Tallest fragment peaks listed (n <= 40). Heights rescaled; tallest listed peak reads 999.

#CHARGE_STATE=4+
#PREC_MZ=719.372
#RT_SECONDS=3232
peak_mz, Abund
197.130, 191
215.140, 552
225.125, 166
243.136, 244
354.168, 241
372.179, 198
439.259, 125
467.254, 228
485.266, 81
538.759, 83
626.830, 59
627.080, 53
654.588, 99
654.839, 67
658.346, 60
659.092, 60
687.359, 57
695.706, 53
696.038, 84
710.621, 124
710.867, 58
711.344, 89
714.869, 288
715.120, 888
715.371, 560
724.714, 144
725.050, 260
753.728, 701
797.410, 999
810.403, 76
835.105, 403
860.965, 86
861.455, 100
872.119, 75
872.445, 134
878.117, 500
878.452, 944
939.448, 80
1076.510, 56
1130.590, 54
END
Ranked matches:
1. EIEIMSSLNHPHIIAIHEVFENSSK	very strong
Chemical formula: C127H200N34O40S
Calculated monoisotopic mass: 2873.4382 Da
Share of listed intensity explained: 86%
Bond coverage: 12 of 24
Neutral mass: 2873.459 Da
Residues whose order the peaks leave open: E1-I2, L8-H10, P11-I13, I14-I16, F20-K25
Labelled peaks: 215.140 = a2 | 225.125 = b2-H2O | 243.136 = b2 | 354.168 = b3-H2O | 372.179 = b3 | 467.254 = b4-H2O | 485.266 = b4 | 538.759 = y9^2 | 687.359 = y12^2 | 695.706 = y18^3 | 696.038 = y18^3 M+1 | 711.344 = y6 | 714.869 = p-H2O^4 | 715.120 = p-NH3^4 | 715.371 = p-NH3^4 M+1 | 724.714 = y19^3 | 725.050 = y19^3 M+1 | 753.728 = y20^3 | 797.410 = y21^3 | 810.403 = y7 | 835.105 = y22^3 | 860.965 = y15^2 | 878.117 = y23^3 | 878.452 = y23^3 M+1 | 939.448 = y8 | 1076.510 = y9

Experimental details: organism=Homo sapiens. Proteins were digested with trypsin. Fragmentation was carried out by HCD.